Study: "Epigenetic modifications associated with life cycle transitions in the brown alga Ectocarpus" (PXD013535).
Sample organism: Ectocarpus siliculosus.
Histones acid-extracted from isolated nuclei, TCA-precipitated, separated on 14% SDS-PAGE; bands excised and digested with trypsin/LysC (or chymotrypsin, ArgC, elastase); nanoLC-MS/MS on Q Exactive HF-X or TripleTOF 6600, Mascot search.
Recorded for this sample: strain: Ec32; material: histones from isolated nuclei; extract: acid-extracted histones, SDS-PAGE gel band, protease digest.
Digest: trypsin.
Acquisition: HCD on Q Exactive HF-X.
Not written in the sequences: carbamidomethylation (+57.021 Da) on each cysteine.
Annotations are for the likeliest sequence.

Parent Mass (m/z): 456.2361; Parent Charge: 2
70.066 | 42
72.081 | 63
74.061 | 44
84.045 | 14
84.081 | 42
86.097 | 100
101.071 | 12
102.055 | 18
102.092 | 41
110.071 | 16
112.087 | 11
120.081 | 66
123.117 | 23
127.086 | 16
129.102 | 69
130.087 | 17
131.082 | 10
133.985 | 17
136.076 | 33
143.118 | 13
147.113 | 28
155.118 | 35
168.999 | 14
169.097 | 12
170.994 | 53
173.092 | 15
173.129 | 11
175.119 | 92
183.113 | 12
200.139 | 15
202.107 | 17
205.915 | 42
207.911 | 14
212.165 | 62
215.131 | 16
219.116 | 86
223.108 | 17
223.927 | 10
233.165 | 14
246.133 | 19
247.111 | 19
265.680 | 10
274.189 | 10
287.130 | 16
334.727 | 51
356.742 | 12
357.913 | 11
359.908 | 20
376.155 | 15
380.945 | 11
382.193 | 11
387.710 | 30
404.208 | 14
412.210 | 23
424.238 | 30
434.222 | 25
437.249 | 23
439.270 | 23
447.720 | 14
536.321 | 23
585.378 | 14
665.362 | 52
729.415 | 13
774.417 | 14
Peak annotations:
* 175.119 = y1 +R
* 274.189 = y2 +V
* 437.249 = y3 +Y
* 536.321 = y4 +V
* 665.362 = y5 +E
* 247.111 = b2 +M[Oxidation]V
* 376.155 = b3 +E
* 183.113 = b2-CH4SO
* 219.116 = a2
* 424.238 = parent-CH4SO^2+
* 447.720 = parent-NH3^2+
* 72.081 = V immonium
* 84.045 = E-H2O immonium
* 102.055 = E immonium
* 112.087 = R-NH3 immonium
* 136.076 = Y immonium
Assignment: M[Oxidation]VEVYVR
Estimated probability: 99%
Elemental formula: C40H66N10O12S
Intensity explained: 30%
Bond coverage: 5 of 6
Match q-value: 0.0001
Organism: Ectocarpus siliculosus
Order taken from the database: M1-V2